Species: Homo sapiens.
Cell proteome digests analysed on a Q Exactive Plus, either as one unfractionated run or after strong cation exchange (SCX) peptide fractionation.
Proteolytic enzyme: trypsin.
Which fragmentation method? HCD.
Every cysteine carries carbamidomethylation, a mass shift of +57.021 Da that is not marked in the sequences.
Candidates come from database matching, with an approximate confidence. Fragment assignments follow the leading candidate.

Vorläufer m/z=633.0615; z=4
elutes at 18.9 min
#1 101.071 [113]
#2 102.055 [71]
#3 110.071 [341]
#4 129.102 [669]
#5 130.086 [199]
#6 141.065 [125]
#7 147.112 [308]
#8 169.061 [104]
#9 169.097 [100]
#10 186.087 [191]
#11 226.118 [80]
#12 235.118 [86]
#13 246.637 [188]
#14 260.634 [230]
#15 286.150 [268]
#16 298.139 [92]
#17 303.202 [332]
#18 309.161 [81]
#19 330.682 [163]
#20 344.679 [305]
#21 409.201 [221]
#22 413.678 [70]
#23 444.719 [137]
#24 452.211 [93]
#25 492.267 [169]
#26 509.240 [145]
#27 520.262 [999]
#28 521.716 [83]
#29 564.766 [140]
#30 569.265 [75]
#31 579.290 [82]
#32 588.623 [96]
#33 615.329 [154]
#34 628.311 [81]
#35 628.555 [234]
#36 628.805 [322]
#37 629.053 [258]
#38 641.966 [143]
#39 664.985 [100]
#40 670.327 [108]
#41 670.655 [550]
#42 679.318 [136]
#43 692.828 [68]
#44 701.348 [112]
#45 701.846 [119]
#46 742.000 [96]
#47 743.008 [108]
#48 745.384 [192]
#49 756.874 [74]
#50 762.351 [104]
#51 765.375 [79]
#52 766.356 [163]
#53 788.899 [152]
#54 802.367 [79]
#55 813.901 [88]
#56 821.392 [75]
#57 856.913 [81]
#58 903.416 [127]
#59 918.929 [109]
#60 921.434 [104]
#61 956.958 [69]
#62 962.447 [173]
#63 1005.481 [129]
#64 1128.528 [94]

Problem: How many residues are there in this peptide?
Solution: The peptide has 23 residues.

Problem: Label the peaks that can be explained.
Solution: 147.112 is y1 +K, 303.202 is y3 +GV, 679.318 is y7, 766.356 is y8 +S, 903.416 is y9 +H, 452.211 is y9^2+, 1128.528 is y11 +PQ, 564.766 is y11^2+, 692.828 is y13^2+ +QQ, 756.874 is y14^2+ +K, 821.392 is y15^2+ +E, 856.913 is y16^2+ +A, 921.434 is y17^2+ +E, 956.958 is y18^2+ +A, 1005.481 is y19^2+ +P, 670.655 is y19^3+, 286.150 is b2 +RE, 520.262 is b4 +PH, 260.634 is b4^2+, 309.161 is b5^2+ +P, 344.679 is b6^2+ +A, 409.201 is b7^2+ +E, 444.719 is b8^2+ +A, 509.240 is b9^2+ +E, 701.348 is b12^2+ +KQQ, 813.901 is b14^2+ +PQ, 588.623 is b15^3+ +H, 743.008 is b20^3+, 129.102 is y1-18, 130.086 is y1-17, 628.311 is b11-18^2+, 492.267 is a4, 628.555 is p-18^4+, 169.097 is PA internal, 226.118 is QP internal, 235.118 is PH internal, 298.139 is PAE internal, 101.071 is imm. Q, 102.055 is imm. E, 110.071 is imm. H, 628.805 is p-18^4+ iso1, 629.053 is p-18^4+ iso2, 701.846 is b12^2+ iso1

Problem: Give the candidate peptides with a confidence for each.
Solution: REPHPAEAEKQQPQHSSSSN[+0.9840]GVK
Match probability: 0.90
Could also be: none close

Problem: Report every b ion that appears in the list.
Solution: b2, b4, b5, b6, b7, b8, b9, b12, b14, b15 and b20.

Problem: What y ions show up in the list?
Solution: y1, y3, y7, y8, y9, y11, y13, y14, y15, y16, y17, y18 and y19.